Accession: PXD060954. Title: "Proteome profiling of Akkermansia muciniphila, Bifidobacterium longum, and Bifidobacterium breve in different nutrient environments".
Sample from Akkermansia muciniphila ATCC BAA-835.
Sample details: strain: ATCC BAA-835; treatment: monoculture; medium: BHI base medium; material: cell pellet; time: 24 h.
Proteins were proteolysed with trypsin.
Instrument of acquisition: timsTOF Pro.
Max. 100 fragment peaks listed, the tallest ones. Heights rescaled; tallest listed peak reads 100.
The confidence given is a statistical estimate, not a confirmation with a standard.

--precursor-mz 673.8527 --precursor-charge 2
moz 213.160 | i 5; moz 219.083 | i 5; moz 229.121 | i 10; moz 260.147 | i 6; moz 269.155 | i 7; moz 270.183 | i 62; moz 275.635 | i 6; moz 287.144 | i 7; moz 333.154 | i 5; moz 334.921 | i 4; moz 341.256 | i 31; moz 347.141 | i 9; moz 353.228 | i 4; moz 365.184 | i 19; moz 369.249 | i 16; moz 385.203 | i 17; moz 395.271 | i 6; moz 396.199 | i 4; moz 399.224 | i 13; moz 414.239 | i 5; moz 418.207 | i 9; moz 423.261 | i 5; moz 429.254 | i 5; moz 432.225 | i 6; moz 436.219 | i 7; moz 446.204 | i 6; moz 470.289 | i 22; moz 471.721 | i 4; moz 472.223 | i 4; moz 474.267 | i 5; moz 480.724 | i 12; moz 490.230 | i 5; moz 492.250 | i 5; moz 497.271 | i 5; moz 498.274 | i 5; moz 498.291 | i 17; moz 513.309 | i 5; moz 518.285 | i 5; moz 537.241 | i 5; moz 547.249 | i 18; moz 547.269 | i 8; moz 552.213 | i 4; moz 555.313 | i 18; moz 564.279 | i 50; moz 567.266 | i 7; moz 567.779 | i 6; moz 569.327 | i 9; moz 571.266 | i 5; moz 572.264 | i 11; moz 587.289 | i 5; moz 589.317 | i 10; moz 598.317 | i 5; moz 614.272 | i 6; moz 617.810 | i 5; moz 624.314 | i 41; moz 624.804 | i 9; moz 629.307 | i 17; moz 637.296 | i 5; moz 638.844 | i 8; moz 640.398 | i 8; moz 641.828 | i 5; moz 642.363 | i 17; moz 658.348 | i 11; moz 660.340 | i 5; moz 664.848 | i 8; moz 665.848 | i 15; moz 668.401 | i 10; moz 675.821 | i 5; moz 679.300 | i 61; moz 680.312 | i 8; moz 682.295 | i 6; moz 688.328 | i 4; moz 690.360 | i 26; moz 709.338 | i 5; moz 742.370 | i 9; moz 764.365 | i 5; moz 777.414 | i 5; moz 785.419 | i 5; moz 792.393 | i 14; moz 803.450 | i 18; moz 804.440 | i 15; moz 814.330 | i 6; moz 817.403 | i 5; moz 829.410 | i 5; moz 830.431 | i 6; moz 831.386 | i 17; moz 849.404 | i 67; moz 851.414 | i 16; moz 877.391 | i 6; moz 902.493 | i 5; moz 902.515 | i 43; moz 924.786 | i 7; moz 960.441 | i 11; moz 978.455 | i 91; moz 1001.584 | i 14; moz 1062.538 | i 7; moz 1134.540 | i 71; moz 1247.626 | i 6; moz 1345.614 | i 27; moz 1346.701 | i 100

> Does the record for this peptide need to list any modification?
The answer is no.

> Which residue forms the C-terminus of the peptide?
K (lysine).

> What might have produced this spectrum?
VIGVEGIDQASMK, very strong, 99%

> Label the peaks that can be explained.
213.16 [b2+], 270.18 [b3+], 341.26 [a4+], 365.18 [y3+], 369.25 [b4+], 399.22 [internal IGVE], 418.21 [y4-H2O+], 436.22 [y4+], 480.72 [y9-H2O++], 498.29 [b5+], 547.25 [y5-NH3+], 555.31 [b6+], 564.28 [y5+], 567.78 [y11++], 624.31 [y12++], 640.40 [a7+], 664.85 [prec-H2O++], 668.40 [b7+], 679.30 [y6+], 792.39 [y7+], 849.40 [y8+], 960.44 [y9-H2O+], 978.46 [y9+], 1134.54 [y11+], 1247.63 [y12+], 1346.70 [prec+]